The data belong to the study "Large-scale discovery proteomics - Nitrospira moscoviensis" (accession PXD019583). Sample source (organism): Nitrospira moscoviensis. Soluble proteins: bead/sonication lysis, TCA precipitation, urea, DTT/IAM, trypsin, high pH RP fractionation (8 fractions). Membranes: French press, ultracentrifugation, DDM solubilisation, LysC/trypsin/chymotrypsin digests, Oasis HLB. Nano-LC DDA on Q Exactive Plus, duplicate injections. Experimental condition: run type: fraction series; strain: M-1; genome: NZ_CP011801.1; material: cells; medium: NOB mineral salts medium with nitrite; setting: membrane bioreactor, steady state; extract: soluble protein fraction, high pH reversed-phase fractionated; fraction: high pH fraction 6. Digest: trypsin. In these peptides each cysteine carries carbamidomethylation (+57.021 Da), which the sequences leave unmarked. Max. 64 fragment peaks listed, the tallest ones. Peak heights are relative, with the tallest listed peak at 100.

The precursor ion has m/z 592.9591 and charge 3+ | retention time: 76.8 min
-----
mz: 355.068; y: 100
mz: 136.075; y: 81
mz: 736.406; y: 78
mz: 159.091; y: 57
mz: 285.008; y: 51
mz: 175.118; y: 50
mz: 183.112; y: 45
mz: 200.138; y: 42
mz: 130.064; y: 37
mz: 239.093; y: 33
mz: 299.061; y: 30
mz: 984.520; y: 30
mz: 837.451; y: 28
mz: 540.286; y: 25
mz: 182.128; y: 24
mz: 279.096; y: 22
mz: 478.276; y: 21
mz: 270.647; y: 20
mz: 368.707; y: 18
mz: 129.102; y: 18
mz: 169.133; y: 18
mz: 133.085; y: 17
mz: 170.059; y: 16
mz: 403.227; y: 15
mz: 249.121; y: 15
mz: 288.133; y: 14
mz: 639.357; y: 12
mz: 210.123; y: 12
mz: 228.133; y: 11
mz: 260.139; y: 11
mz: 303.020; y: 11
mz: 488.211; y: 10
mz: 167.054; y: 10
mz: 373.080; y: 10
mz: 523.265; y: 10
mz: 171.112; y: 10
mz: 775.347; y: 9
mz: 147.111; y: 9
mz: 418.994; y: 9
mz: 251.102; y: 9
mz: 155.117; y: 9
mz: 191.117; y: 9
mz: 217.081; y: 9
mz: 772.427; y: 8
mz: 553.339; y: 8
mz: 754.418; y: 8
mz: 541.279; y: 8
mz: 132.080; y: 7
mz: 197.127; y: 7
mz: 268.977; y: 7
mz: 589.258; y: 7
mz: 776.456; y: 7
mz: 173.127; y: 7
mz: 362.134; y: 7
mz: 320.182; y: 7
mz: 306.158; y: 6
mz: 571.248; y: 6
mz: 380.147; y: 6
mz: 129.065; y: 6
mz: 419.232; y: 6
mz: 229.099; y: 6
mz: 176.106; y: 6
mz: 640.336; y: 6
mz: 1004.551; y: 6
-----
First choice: QVYDTWFTPVHLDR
ID confidence: secure, 99%
Modifications: none; Molecular formula: C83H117N21O23; Calculated monoisotopic mass: 1775.8631 Da; Precursor error: -4.3 ppm; Intensity explained: 51%; Cleavages seen: 8 of 13; Protein match: Chromosomal replication initiator protein DnaA (dnaA, A0A0K2G696); Location: 21-34; Species: Nitrospira moscoviensis; Neutral mass: 1775.855 Da; Residues the ladder does not order: Q1-V2, Y3-W6, L12-D13
Peaks accounted for: 136.08 -> imm Y; 159.09 -> imm W; 169.13 -> int PV-CO; 175.12 -> y1; 197.13 -> int PV; 200.14 -> a2; 210.12 -> b2-H2O; 217.08 -> int DT; 228.13 -> b2; 249.12 -> int FT; 251.10 -> int YD-CO; 260.14 -> int TW-CO; 270.65 -> y4(2+); 279.10 -> int YD; 288.13 -> int TW; 320.18 -> y5(2+); 368.71 -> y6(2+); 403.23 -> y3; 419.23 -> y7(2+); 488.21 -> b4-H2O; 540.29 -> y4; 589.26 -> b5-H2O; 639.36 -> y5; 736.41 -> y6; 837.45 -> y7; 984.52 -> y8